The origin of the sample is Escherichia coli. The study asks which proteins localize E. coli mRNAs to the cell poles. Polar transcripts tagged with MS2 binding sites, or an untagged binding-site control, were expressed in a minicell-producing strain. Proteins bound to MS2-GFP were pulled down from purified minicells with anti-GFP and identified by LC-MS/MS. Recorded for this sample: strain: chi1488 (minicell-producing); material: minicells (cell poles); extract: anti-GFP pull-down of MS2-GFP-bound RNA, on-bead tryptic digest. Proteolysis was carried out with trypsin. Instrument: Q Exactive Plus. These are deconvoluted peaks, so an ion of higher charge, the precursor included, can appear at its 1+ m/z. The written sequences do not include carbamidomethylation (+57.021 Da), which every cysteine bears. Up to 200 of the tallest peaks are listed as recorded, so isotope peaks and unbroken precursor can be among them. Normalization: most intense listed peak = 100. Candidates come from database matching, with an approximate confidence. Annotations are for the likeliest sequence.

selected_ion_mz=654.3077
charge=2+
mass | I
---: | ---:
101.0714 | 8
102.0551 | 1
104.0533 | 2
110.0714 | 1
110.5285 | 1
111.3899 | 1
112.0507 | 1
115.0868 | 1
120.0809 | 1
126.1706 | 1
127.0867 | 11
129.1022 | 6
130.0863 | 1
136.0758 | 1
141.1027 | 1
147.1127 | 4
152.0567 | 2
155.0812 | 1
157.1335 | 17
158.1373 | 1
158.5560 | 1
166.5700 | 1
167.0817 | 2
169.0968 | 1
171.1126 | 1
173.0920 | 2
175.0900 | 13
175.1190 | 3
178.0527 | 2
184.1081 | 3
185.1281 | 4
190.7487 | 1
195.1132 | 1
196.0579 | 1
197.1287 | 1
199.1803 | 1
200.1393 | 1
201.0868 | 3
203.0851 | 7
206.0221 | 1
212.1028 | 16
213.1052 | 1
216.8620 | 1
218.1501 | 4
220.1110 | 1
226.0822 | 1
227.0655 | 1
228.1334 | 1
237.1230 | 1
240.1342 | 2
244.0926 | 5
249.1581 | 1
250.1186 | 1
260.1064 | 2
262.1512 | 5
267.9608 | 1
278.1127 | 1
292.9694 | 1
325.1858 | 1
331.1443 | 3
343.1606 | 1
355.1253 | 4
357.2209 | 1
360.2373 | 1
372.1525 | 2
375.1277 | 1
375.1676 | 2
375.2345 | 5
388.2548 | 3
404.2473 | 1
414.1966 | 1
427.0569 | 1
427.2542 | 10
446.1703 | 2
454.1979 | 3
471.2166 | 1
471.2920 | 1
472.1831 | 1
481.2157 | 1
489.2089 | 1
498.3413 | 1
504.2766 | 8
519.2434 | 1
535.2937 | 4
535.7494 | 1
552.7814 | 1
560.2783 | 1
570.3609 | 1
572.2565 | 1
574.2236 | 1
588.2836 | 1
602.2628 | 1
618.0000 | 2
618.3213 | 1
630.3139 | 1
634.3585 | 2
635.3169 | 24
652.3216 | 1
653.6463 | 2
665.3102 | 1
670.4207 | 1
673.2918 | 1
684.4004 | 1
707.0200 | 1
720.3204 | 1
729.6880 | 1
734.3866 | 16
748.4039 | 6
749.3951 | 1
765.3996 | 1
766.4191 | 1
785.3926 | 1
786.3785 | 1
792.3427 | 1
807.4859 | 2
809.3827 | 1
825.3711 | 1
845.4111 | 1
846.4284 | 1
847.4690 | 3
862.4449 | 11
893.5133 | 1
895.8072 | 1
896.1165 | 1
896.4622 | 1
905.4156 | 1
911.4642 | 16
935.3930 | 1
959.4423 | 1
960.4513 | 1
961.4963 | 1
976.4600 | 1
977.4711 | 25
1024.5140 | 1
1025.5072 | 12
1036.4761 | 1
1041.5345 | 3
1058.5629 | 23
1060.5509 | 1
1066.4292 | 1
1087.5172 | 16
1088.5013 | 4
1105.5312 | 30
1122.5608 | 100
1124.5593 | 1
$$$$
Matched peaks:
175.1190: y1
262.1512: y2
375.2345: y3
504.2766: y4
635.3169: y5
734.3866: y6
862.4449: y7
977.4711: y8
1105.5312: y9
203.0851: b2
331.1443: b3
446.1703: b4
574.2236: b5
673.2918: b6
357.2209: y3-H2O
845.4111: y7-NH3
960.4513: y8-NH3
1087.5172: y9-H2O
1088.5013: y9-NH3
175.0900: a2
343.1606: int. DQV
372.1525: int. QDQ
471.2166: int. QDQV
101.0714: immonium Q
102.0551: immonium E
104.0533: immonium M
Plausible peptides:
1. AMQDQVMELSR (confident, 99%)
Modifications: none
Formula: C52H90N16O19S2
Calculated monoisotopic mass: 1306.6010 Da
Mass error: -0.1 ppm
Explained intensity: 37%
Backbone bonds with an ion: 9 of 10
Protein match: Periplasmic beta-glucosidase (bglX, P33363)
Location: 91-101
Species: Escherichia coli
Residues the ladder does not order: A1-M2